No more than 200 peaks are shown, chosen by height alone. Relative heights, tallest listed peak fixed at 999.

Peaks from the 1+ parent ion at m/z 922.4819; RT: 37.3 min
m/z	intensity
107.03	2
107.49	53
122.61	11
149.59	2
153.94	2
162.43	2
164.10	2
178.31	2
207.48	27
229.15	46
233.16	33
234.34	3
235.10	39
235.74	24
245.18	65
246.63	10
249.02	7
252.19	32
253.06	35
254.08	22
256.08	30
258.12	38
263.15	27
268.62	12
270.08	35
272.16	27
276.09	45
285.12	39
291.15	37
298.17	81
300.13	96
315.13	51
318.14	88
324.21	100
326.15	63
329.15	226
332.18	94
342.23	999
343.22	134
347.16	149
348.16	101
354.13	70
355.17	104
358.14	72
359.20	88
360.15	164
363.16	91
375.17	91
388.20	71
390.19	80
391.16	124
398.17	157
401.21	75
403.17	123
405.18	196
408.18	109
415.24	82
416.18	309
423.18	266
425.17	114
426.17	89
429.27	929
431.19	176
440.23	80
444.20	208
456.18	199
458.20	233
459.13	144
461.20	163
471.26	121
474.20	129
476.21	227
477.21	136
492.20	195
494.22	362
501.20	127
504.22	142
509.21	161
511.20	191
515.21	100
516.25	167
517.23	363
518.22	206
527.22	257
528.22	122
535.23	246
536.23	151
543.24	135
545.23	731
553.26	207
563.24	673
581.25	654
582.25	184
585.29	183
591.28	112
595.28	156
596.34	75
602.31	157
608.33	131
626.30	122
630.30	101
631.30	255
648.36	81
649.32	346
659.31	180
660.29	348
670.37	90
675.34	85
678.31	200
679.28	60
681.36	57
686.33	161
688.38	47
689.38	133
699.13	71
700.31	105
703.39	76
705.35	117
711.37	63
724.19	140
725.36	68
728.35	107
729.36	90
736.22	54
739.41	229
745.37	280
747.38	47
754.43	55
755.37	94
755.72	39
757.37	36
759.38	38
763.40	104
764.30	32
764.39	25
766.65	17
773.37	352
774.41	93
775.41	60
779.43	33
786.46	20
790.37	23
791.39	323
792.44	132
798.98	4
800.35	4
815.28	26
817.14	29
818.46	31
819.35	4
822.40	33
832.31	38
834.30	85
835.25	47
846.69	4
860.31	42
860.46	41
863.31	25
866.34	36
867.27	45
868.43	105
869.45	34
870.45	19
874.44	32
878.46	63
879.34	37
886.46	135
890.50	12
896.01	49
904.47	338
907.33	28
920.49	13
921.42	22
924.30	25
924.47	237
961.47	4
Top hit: FSTSASPLL
Confidence: 99%
Formula: C42H67N9O14; Theoretical neutral mass: 921.4807 Da; Mass error: -6.6 ppm; Share of listed intensity explained: 33%; Bonds covered: 6 of 8; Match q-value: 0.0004; Protein: Exportin-1 (XPO1, O14980); Position in protein: 386-394; Order not shown by the fragments: F1-S2, T3-S4
Fragment assignments: 245.18: y2 +LL | 342.23: y3 +P | 429.27: y4 +S | 688.38: y7 +TSA | 235.10: b2 +FS | 423.18: b4 +TS | 494.22: b5 +A | 581.25: b6 +S | 678.31: b7 +P | 791.39: b8 +L | 670.37: y7-H2O | 405.18: b4-H2O | 476.21: b5-H2O | 563.24: b6-H2O | 660.29: b7-H2O | 773.37: b8-H2O | 553.26: a6 | 763.40: a8 | 904.47: p-H2O | 298.17: internal SPL | 347.16: internal STSA | 477.21: b5-H2O isotope | 582.25: b6 isotope

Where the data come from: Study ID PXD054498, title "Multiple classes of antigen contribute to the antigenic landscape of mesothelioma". This one is from Homo sapiens. Peptides analyzed as is, no protease digest. The mass spectrometer was Bruker Daltonics timsTOF series.